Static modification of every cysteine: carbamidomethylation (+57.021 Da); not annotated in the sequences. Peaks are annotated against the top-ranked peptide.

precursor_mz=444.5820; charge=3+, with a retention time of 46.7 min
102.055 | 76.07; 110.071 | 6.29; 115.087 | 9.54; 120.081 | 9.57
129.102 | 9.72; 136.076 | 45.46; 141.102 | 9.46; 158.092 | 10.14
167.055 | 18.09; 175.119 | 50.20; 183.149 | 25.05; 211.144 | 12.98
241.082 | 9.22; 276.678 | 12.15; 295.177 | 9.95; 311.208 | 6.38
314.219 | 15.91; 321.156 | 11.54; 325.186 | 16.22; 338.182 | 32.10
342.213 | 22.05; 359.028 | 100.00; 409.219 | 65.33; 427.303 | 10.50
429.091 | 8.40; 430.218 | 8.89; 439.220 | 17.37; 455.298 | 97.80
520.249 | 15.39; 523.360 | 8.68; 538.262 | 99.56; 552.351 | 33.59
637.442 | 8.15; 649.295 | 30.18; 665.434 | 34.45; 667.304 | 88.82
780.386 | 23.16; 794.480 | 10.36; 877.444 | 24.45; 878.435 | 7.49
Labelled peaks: y1 +R = 175.119, y2 +Y = 338.182, y3 +A = 409.219, y4 +E = 538.262, y5 +E = 667.304, y6 +L = 780.386, y7 +P = 877.444, y7++ = 439.220, b2 +K[+114.0429]V = 342.213, b3 +L = 455.298, b4 +P = 552.351, b4++ = 276.678, b5 +L = 665.434, b6 +E = 794.480, y1-NH3 = 158.092, y2-NH3 = 321.156, y4-H2O = 520.249, y5-H2O = 649.295, y7-H2O++ = 430.218, b2-NH3 = 325.186, a2 = 314.219, a3 = 427.303, a5 = 637.442, LP-CO internal = 183.149, LP internal = 211.144, E immonium = 102.055, Y immonium = 136.076
Peptide candidates:
1. K[+114.0429]VLPLEEAYR (high, 99%)
PTMs: a diglycine remnant of ubiquitin on K1
Chemical formula: C60H98N16O18
Precursor mass error: -0.2 ppm
Share of listed intensity explained: 81%
Backbone bonds with an ion: 8 of 9
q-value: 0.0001
Taxon: Mus musculus
Precursor neutral mass: 1330.724 Da
Residues the ladder does not order: K1-V2

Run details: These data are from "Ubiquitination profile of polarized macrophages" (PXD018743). Sample species: Mus musculus. Recorded for this sample: material: macrophages; treatment: lipopolysaccharide; extract: K-ε-GG ubiquitin remnant peptide enrichment. Digest: trypsin. The spectra come from Q Exactive, and fragmentation was by HCD.